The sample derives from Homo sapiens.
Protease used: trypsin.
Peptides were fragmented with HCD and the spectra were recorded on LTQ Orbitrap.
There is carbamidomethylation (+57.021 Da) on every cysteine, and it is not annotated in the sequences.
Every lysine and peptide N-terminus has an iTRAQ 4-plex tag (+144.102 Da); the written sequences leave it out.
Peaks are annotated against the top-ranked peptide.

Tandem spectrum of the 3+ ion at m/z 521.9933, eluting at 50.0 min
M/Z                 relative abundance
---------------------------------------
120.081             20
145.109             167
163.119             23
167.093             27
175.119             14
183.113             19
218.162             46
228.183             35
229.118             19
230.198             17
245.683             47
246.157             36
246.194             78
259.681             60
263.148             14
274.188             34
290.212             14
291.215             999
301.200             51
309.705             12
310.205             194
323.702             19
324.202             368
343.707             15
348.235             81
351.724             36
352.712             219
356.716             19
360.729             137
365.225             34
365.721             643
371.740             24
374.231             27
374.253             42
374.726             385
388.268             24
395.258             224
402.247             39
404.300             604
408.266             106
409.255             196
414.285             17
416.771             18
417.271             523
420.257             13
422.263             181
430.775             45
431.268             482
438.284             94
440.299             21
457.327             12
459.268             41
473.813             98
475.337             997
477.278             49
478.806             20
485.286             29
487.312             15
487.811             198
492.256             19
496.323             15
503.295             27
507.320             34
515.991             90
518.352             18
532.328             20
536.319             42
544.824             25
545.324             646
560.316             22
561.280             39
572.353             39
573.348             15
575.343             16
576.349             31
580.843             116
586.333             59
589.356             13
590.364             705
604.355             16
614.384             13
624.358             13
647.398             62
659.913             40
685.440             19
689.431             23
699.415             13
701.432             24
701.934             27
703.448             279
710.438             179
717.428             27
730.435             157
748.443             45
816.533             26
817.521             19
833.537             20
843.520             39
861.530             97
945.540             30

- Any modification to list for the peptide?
  No modifications to list.

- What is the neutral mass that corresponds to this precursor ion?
  Neutral mass = 3 × (m/z − 1.00728) = 1562.958 Da.

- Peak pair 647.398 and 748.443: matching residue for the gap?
  The gap amounts to 101.045; the matching residue is threonine (T) at residue mass 101.048.

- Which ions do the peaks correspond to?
  291.215  y1
404.300  y2
475.337  y3
590.364  y4
703.448  y5
816.533  y6
659.913  y9^2+
246.157  b1
518.352  b2
259.681  b2^2+
647.398  b3
324.202  b3^2+
748.443  b4
374.726  b4^2+
861.530  b5
431.268  b5^2+
487.811  b6^2+
545.324  b7^2+
580.843  b8^2+
274.188  y1-NH3
457.327  y3-H2O
572.353  y4-H2O
685.440  y5-H2O
730.435  b4-H2O
365.721  b4-H2O^2+
843.520  b5-H2O
422.263  b5-H2O^2+
478.806  b6-H2O^2+
536.319  b7-H2O^2+
218.162  a1
833.537  a5
515.991  precursor-H2O^3+
229.118  int. LD
374.253  int. KE-CO
402.247  int. KE
485.286  int. KET-H2O
503.295  int. KET
145.109  whole tag

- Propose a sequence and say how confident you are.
  TKETLLDAIK (99%)

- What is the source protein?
  Collagen alpha-1(XIV) chain (COL14A1, Q05707), residues 1092 to 1101.

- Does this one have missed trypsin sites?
  1: after K2.

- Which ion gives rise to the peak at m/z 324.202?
  At m/z 324.202: b3^2+, corresponding to the first 3 residues (TKE), charge 2+.

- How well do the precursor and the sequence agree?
  The error is -1.8 ppm, given a calculated m/z of 521.9942.